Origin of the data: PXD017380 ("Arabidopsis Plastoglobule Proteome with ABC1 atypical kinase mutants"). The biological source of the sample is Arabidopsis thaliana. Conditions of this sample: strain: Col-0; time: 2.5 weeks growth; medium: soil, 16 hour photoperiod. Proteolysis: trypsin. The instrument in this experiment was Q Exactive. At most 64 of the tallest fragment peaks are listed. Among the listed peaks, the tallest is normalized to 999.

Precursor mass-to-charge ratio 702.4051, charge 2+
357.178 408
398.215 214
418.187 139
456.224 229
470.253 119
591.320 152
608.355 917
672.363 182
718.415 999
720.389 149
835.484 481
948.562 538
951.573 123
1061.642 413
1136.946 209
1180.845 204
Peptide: VDGALIVQPINHK
P(correct): 90%
Formula: C63H106N18O18 | Cleavages seen: 5 of 12 | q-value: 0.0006 | Neutral mass: 1402.796 Da | Order not fixed by the main ion series: V1-A4, V7-Q8, P9-I10, N11-K13
Peak annotations: 398.215 [y3] | 608.355 [y5] | 835.484 [y7] | 948.562 [y8] | 1061.642 [y9] | 591.320 [y5-NH3] | 357.178 [internal DGAL]